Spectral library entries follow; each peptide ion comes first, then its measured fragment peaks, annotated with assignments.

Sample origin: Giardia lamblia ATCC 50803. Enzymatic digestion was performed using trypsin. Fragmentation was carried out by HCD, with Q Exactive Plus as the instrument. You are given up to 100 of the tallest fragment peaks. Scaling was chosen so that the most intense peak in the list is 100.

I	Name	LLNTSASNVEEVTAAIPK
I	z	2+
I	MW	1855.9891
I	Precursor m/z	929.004
         m/e       height        label
--------------------------------------
     129.102           21        y1-18
     130.087            4        y1-17
     133.043           19
     133.061            4
     136.076           20
     147.077            7
     147.113           13           y1
     159.077            5
     171.076            9
     171.114            4
     173.128            7
     175.119           13
     183.149            8
     186.088            4
     188.103            9
     198.087           12
     199.072            4
     199.108            9
     199.181           36           a2
     200.139            8
     201.123           10
     207.113           10
     211.144            9
     215.139            9
     216.098           32
     226.120            7
     226.155           12        y2-18
     227.102            4
     227.175           32           b2
     228.135           16
     235.108           12
     240.134            8
     244.165          100           y2
     246.127           18
     248.124            9
     262.086            9
     276.166           16
     285.121            4
     285.156           18
     290.080           27
     311.171            4 internal LNT-18
     315.167           13
     329.184           11 internal LNT
     341.218           19           b3
     356.155            8
     357.249           13           y3
     368.195            4
     372.176            4
     398.203            4
     403.164           12
     442.266            9           b4
     470.238           17
     471.243           19
     499.321            7           y5
     511.286            9        b5-18
     569.306            8
     570.311           12
     582.321           11        b6-18
     600.371           16           y6
     601.284            7
     620.287           14
     665.297           11
     698.402            9
     699.433            9           y7
     701.415           19
     719.356            9
     726.866            5
     727.879            4
     755.335            4
     766.339           18
     783.404            4        b8-18
     784.398            8
     797.474            9
     814.406            4
     828.482            8           y8
     832.442            8
     879.425           12
     883.443           13
     901.429           13
     957.530           36           y9
     988.524           10
    1012.505            8
    1013.489            8
    1041.501            4
    1056.594           13          y10
    1079.532            4
    1160.573           17
    1166.575           13
    1170.636           13          y11
    1257.670           38          y12
    1261.629           22
    1326.599           16
    1328.707           26          y13
    1374.711           11
    1397.664           10
    1415.747           25          y14
    1417.727            4
    1452.732           20
    1461.749           16
    1516.791           14          y15
Match probability: 0.99